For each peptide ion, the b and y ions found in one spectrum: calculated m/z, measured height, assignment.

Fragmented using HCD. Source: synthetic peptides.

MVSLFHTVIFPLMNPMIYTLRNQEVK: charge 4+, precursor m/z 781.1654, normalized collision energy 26
147.113, 50 "y1"
231.116, 150 "b2"
246.181, 60 "y2"
318.148, 30 "b3"
408.707, 30 "b7^2"
458.241, 40 "b8^2"
497.938, 30 "y12^3"
514.784, 40 "b9^2"
535.952, 20 "y13^3"
575.814, 10 "y9^2"
588.318, 60 "b10^2"
632.356, 20 "y10^2"
636.844, 90 "b11^2"
649.678, 480 "y16^3"
693.386, 40 "b12^2"
697.877, 20 "y11^2"
698.701, 180 "y17^3"
715.360, 10 "b6"
746.403, 360 "y12^2"
758.906, 30 "b13^2"
769.418, 20 "y19^3"
803.424, 270 "y13^2"
816.407, 60 "b7"
848.787, 30 "y21^3"
868.945, 380 "y14^2"
915.476, 210 "b8"
916.479, 100 "b23^3"
925.487, 190 "y15^2"
935.505, 20 "y23^3"
959.494, 90 "b24^3"
964.515, 220 "y24^3"
974.013, 999 "y16^2"
986.516, 20 "b17^2"
987.558, 20 "y8"
992.516, 30 "b25^3"
997.538, 40 "y25^3"
1028.560, 410 "b9"
1047.547, 190 "y17^2"
1104.089, 90 "y18^2"
1150.621, 40 "y9"
1153.624, 40 "y19^2"
1175.628, 260 "b10"
1204.147, 40 "y20^2"
1263.706, 20 "y10"
1385.765, 30 "b12"
1491.799, 30 "y12"

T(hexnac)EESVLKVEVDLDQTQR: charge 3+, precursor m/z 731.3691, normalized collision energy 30
532.284, 989 "y4"
647.311, 250 "y5"
665.852, 260 "y11^2"
722.394, 210 "y12^2"
760.395, 360 "y6"
815.444, 340 "y14^2"
879.965, 989 "y15^2"
974.490, 320 "y8"
1103.533, 999 "y9"
1202.601, 839 "y10"
1330.696, 729 "y11"
1443.780, 260 "y12"

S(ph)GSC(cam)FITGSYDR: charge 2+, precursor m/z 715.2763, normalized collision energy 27
175.119, 70 "y1"
225.027, 20 "b2"
290.146, 40 "y2"
312.059, 80 "b3"
453.209, 60 "y3"
472.090, 60 "b4"
540.241, 70 "y4"
559.750, 100 "y9^2"
597.263, 460 "y5"
619.158, 60 "b5"
698.310, 999 "y6"
732.242, 20 "b6"
811.394, 539 "y7"
958.463, 350 "y8"
1118.494, 230 "y9"

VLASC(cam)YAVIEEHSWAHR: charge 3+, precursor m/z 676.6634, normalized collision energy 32
175.119, 220 "y1"
213.160, 929 "b2"
284.197, 80 "b3"
312.178, 70 "y2"
383.215, 110 "y3"
526.239, 60 "y8^2"
569.294, 270 "y4"
582.781, 310 "y9^2"
632.315, 270 "y10^2"
656.326, 380 "y5"
667.834, 370 "y11^2"
749.365, 390 "y12^2"
793.385, 410 "y6"
829.381, 260 "y13^2"
872.897, 370 "y14^2"
908.415, 729 "y15^2"
922.428, 350 "y7"
964.957, 180 "y16^2"
1051.470, 849 "y8"
1164.554, 999 "y9"
1263.623, 470 "y10"
1334.660, 310 "y11"
1497.723, 70 "y12"

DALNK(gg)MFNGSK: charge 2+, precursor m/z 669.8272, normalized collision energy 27
147.113, 280 "y1"
187.071, 509 "b2"
234.145, 130 "y2"
291.166, 280 "y3"
300.155, 340 "b3"
405.209, 330 "y4"
414.198, 140 "b4"
520.253, 450 "y8^2"
552.278, 549 "y5"
576.795, 839 "y9^2"
612.314, 320 "y10^2"
656.336, 250 "b5"
683.318, 949 "y6"
925.456, 769 "y7"
934.445, 90 "b7"
1039.499, 999 "y8"
1048.488, 110 "b8"
1152.583, 140 "y9"

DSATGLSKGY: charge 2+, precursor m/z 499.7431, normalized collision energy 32
182.081, 302 "y1"
203.066, 657 "b2"
239.103, 223 "y2"
274.103, 263 "b3"
284.160, 13 "y5^2"
363.195, 118 "y7^2"
367.198, 697 "y3"
375.151, 197 "b4"
432.173, 39 "b5"
454.230, 880 "y4"
545.257, 26 "b6"
567.314, 263 "y5"
624.335, 999 "y6"
632.289, 13 "b7"
725.383, 670 "y7"
796.420, 223 "y8"
817.405, 53 "b9"

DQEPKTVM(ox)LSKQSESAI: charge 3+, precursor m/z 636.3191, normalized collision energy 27
132.102, 999 "y1"
203.139, 380 "y2"
244.093, 779 "b2"
290.171, 90 "y3"
373.135, 430 "b3"
399.703, 20 "b7^2"
473.221, 170 "b8^2"
529.763, 30 "b9^2"
555.279, 30 "y10^2"
637.326, 20 "b11^2"
699.331, 70 "b6"
701.356, 80 "b12^2"
744.872, 80 "b13^2"
762.399, 90 "y7"
767.911, 549 "y14^2"
798.399, 150 "b7"
809.393, 250 "b14^2"
832.432, 270 "y15^2"
849.431, 140 "y8"
852.909, 430 "b15^2"
888.428, 609 "b16^2"
945.435, 120 "b8"
962.515, 100 "y9"
1058.519, 130 "b9"
1109.551, 30 "y10"
1145.551, 120 "b10"

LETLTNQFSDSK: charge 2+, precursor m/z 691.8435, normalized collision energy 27
147.113, 50 "y1"
234.145, 220 "y2"
243.134, 799 "b2"
344.182, 430 "b3"
349.172, 80 "y3"
436.204, 210 "y4"
457.266, 40 "b4"
463.714, 60 "y8^2"
520.256, 40 "y9^2"
558.313, 50 "b5"
570.780, 190 "y10^2"
583.272, 230 "y5"
635.302, 30 "y11^2"
672.356, 10 "b6"
711.331, 130 "y6"
800.415, 30 "b7"
825.374, 430 "y7"
926.421, 999 "y8"
947.483, 20 "b8"
1039.505, 320 "y9"
1140.553, 869 "y10"
1149.542, 10 "b10"
1269.596, 80 "y11"

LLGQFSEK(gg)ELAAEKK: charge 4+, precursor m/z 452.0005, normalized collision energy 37
147.113, 300 "y1"
227.175, 360 "b2"
238.147, 30 "y4^2"
273.666, 80 "y5^2"
275.208, 819 "y2"
284.197, 30 "b3"
404.250, 230 "y3"
412.255, 110 "b4"
475.287, 769 "y4"
515.798, 160 "y8^2"
546.325, 999 "y5"
623.836, 190 "y10^2"
659.409, 490 "y6"
697.370, 120 "y11^2"
788.451, 500 "y7"
789.910, 40 "y13^2"
1030.589, 140 "y8"
1159.632, 80 "y9"
1246.664, 100 "y10"

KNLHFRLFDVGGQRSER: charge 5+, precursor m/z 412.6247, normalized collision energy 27
175.119, 40 "y1"
263.804, 20 "y7^3"
366.691, 130 "y6^2"
391.217, 60 "b9^3"
395.202, 999 "y7^2"
444.736, 200 "y8^2"
473.920, 20 "y12^3"
502.249, 60 "y9^2"
522.943, 240 "y13^3"
568.629, 70 "y14^3"
586.322, 140 "b9^2"
632.326, 10 "y11^2"

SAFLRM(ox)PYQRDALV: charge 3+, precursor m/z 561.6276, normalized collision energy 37
118.086, 687 "y1"
159.076, 520 "b2"
231.170, 125 "y2"
306.145, 146 "b3"
361.686, 42 "b6^2"
419.229, 42 "b4"
573.336, 104 "y5"
575.330, 104 "b5"
632.827, 104 "y10^2"
633.824, 83 "b10^2"
689.369, 250 "y11^2"
691.338, 999 "b11^2"
701.394, 291 "y6"
726.856, 458 "b12^2"
762.903, 416 "y12^2"
783.398, 125 "b13^2"
798.422, 62 "y13^2"
864.457, 62 "y7"
961.510, 270 "y8"
1108.546, 42 "y9"